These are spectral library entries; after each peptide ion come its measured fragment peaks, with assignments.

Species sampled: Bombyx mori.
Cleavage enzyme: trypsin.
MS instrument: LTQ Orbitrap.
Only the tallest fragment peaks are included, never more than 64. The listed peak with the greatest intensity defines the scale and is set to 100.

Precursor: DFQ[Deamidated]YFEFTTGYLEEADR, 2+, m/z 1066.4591
284.651 26
311.247 16
331.415 19
341.183 36
341.408 13
345.690 18
356.076 21
366.026 17
407.826 26
444.386 23
457.216 19
464.286 46
464.669 35
490.224 11 y4
491.291 9
506.018 13
587.264 27
607.318 13
619.266 24 y5
633.021 16
668.583 33
669.049 13
674.161 20
677.551 13
694.403 10
732.350 32 y6
781.857 9
804.175 28
831.317 12 b6
895.414 21 y7
952.431 47 y8
978.382 21 b7
1006.507 15
1021.024 29
1028.580 9
1030.590 9
1036.549 9
1042.048 10
1048.039 13
1048.507 25
1048.944 23
1053.475 21 y9
1079.667 13
1098.598 13
1138.571 9
1154.528 23 y10
1162.470 21 b9-H2O
1244.972 47
1301.592 20 y11
1400.567 11 b11
1424.281 17
1430.636 10 y12
1513.653 10 b12
1571.828 10
1631.254 13
1631.865 11
1659.899 27
1706.886 15
1796.864 9
1841.607 17
1857.019 12
1882.061 100
1905.215 9
1914.026 9
Conf.: 0.95